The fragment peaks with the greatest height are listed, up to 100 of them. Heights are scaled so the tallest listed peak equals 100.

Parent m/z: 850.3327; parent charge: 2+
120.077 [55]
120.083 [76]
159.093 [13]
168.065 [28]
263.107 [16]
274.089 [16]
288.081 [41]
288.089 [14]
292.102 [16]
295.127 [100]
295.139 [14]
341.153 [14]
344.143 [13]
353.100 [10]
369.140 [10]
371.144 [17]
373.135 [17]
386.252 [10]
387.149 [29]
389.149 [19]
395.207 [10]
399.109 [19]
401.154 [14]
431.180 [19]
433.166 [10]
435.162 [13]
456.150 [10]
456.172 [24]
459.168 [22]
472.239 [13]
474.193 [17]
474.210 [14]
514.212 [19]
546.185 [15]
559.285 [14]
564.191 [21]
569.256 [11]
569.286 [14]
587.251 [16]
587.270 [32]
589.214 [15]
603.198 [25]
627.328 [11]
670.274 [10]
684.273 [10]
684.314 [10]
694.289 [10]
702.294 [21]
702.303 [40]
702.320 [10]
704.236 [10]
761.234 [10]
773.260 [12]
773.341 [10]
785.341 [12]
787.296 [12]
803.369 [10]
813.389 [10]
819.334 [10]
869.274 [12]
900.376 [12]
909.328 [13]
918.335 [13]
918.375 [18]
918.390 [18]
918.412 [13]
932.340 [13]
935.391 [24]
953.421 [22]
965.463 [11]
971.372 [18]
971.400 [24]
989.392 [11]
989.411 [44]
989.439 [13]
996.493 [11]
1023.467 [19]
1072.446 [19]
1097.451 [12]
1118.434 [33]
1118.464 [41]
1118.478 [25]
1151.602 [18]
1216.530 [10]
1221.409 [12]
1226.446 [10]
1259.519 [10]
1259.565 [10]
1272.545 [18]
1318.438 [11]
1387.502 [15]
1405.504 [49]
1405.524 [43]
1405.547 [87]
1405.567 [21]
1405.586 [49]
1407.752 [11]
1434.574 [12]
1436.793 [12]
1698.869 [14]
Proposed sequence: SPSSDLDTDAEGDDFE
Probability: 0.98
Also possible: none in contention
Elemental formula: C68H98N16O35; Calculated mass: 1698.6380 Da; Share of listed intensity explained: 34%; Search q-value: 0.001; Protein: Reticulophagy regulator 3 (RETREG3, Q86VR2); Location: 433-448; Species: Homo sapiens; Observed mass: 1698.651 Da
Labelled peaks: 120.083 -> F immonium | 288.081 -> internal GDD | 295.127 -> y2 | 341.153 -> b4-H2O | 344.143 -> internal DLD | 373.135 -> internal DAEG | 387.149 -> internal PSSD | 431.180 -> internal SDLD | 456.172 -> b5-H2O | 474.193 -> b5 | 564.191 -> y5-H2O | 569.256 -> b6-H2O | 587.270 -> b6 | 684.273 -> b7-H2O | 702.294 -> b7 | 785.341 -> b8-H2O | 803.369 -> b8 | 900.376 -> b9-H2O | 918.375 -> b9 | 971.400 -> b10-H2O | 989.411 -> b10 | 1118.434 -> b11 | 1226.446 -> y11 | 1387.502 -> b14-H2O | 1405.524 -> b14

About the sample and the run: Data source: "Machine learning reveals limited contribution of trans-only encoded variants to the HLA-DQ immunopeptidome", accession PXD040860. Organism: Homo sapiens. Conditions of this sample: run type: fraction series; strain: IHW09093; material: HLA-homozygous B lymphoblastoid cells; medium: RPMI with 15% fetal bovine serum and sodium pyruvate; extract: HLA-DQ-bound peptides (SPVL3 antibody affinity eluate); fraction: RP-HPLC fraction 19. The workflow contained no protease digestion step. Tandem mass spectra were obtained on TripleTOF 5600.